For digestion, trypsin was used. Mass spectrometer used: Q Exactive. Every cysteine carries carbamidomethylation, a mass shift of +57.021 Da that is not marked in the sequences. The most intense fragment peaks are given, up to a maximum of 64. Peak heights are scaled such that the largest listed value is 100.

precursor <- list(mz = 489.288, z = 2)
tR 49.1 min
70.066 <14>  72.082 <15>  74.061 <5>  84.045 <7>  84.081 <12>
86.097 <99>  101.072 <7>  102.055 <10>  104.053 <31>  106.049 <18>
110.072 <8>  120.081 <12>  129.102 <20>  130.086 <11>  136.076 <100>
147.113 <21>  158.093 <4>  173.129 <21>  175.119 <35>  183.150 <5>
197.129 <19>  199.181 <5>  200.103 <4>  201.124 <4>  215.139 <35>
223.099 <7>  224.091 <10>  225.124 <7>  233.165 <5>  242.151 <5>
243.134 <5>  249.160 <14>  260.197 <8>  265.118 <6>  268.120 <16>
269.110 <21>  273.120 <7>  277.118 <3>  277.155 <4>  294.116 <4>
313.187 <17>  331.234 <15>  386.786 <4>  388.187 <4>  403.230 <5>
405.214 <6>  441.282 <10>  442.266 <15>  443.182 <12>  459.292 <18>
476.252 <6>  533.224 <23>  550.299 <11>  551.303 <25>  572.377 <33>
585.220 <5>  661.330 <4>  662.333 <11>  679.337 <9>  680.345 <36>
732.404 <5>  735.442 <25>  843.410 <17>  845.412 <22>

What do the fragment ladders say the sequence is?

The uncharged mass of the precursor at m/z 489.288 (2+) is 976.561 Da.

Take water plus a proton (19.018) as the start and read the y series from the C-terminus:
y1 147.113: +128.095 = K
y2 260.197: +113.084 = L/I
y3 331.234: +71.037 = A
y4 459.292: +128.058 = Q
y5 572.377: +113.085 = L/I
y6 735.442: +163.065 = Y
MH+ - last y ion: 242.13 = a gap that fits E + L/I, or K + N (order open)

These steps get as far as {242.13}YLQALK, leaving the gaps open. Any L could be I.

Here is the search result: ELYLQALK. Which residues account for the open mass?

EL weighs 242.127, for the gap of 242.13.
Calculated mass 976.559 Da; observed 976.561 Da.

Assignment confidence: 0.99
Fragment annotation: 84.045 is immonium E-H2O; 84.081 is immonium K-NH3; 86.097 is immonium L/I; 101.072 is immonium Q; 102.055 is a1; 129.102 is y1-H2O; 130.086 is y1-NH3; 136.076 is immonium Y; 147.113 is y1; 200.103 is internal-QA; 215.139 is a2; 225.124 is b2-H2O; 242.151 is internal-LQ; 243.134 is b2; 249.160 is internal-LY-CO; 260.197 is y2; 277.155 is internal-LY; 313.187 is internal-LQA; 331.234 is y3; 388.187 is b3-H2O; 405.214 is internal-YLQ; 441.282 is y4-H2O; 442.266 is y4-NH3; 459.292 is y4; 476.252 is internal-YLQA; 572.377 is y5; 735.442 is y6